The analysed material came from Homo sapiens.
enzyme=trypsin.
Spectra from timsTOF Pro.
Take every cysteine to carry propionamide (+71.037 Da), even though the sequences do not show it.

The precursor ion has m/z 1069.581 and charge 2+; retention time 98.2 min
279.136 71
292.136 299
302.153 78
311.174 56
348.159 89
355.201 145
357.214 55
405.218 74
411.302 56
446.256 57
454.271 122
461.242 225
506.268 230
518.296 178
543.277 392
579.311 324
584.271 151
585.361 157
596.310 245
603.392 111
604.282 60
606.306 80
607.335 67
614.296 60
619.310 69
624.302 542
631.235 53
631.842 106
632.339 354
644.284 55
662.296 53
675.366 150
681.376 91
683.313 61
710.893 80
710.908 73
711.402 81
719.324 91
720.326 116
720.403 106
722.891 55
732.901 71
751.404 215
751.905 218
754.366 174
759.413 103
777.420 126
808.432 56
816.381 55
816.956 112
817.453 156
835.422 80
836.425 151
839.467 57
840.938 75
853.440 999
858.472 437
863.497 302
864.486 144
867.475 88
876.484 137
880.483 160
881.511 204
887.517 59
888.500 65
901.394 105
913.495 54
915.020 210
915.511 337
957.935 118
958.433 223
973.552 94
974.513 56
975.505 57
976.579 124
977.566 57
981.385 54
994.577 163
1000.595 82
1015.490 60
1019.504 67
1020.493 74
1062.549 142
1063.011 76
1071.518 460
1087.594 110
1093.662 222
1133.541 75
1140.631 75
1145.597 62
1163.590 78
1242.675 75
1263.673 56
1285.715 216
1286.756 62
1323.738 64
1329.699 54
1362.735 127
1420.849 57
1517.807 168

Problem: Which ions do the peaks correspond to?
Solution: 292.14 is y2, 357.21 is b4, 405.22 is y3, 506.27 is y4, 543.28 is b6, 754.37 is b8, 759.41 is y7-H2O, 777.42 is y7, 835.42 is b9-H2O, 836.43 is b9-NH3, 853.44 is b9, 858.47 is y8-H2O, 876.48 is y8, 1145.60 is b12-H2O, 1163.59 is b12, 1285.72 is y12

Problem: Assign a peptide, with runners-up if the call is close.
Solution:
* VAVSADPNVPNVVVTGLTLVC (confidence 0.99)

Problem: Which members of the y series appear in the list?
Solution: y2, y3, y4, y7, y8 and y12.

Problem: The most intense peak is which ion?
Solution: It is b9 at m/z 853.440: the first 9 residues (VAVSADPNV), charge 1+.

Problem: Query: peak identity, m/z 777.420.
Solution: The peak at m/z 777.420 belongs to y7, i.e. the last 7 residues (TGLTLVC), charge 1+.